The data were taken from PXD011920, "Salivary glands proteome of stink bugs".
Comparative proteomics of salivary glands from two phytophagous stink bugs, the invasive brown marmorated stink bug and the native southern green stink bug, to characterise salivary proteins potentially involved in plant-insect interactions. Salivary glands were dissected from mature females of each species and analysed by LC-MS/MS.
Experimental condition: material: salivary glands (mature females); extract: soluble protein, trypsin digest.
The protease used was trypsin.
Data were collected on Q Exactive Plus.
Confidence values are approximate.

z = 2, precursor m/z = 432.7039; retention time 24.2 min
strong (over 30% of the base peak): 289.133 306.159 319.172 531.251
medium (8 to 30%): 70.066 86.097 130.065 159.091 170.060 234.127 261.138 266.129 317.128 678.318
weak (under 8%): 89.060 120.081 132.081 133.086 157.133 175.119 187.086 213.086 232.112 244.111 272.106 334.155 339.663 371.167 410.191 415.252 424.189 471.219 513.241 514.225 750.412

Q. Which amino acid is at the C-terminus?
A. Arginine, i.e. R.

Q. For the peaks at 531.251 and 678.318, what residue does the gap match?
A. Here the gap is 147.067, a match for phenylalanine (F) with its residue mass of 147.068.

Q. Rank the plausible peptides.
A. WFPDGSR [90%]

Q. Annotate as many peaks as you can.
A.
imm(P): 70.07
imm(F): 120.08
imm(W): 159.09
y1: 175.12
internal PD: 213.09
y5^2+: 266.13
a2: 306.16
y3: 319.17
b2: 334.16
y6^2+: 339.66
precursor-NH3^2+: 424.19
y5-H2O: 513.24
y5-NH3: 514.23
y5: 531.25
y6: 678.32

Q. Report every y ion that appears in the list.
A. y1, y3, y5 and y6.